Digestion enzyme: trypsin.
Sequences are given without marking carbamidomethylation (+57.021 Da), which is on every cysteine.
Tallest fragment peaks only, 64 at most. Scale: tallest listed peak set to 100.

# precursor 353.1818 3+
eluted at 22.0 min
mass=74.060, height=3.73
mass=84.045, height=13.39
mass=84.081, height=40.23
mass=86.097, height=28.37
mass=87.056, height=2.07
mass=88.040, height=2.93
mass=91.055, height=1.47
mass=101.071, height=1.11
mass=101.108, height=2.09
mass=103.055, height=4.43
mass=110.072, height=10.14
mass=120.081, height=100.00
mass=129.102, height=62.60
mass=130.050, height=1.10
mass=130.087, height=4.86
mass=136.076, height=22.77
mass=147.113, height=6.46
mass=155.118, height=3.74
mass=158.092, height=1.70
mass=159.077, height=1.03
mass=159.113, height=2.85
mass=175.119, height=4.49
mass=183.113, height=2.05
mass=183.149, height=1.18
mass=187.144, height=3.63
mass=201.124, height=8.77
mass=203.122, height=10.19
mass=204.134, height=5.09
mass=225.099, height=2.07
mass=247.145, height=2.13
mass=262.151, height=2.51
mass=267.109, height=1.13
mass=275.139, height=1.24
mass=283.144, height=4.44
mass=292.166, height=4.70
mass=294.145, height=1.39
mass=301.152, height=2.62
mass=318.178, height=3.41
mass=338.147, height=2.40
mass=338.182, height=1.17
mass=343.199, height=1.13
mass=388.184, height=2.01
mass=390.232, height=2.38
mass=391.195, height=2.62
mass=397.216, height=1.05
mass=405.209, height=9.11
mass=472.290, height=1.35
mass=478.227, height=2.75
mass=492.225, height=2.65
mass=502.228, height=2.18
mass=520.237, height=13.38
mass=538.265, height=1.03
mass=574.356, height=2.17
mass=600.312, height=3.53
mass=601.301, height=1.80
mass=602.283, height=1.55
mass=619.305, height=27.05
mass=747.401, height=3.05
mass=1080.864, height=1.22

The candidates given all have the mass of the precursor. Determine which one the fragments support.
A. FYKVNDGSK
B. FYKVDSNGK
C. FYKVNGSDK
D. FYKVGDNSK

B
How many b and y ions match? 5 for A, 8 for B, 5 for C and 5 for D.

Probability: 99%
Peak annotations: y1^2 74.060, K-NH3 immonium 84.081, N immonium 87.056, D immonium 88.040, K immonium 101.108, F immonium 120.081, y1-H2O 129.102, y1-NH3 130.087, Y immonium 136.076, y1 147.113, y2 204.134, a2 283.144, internal YK 292.166, y3-NH3 301.152, y3 318.178, internal KVD 343.199, y4-NH3 388.184, y4 405.209, y5-H2O 502.228, y5 520.237, y6-NH3 602.283, y6 619.305, y7 747.401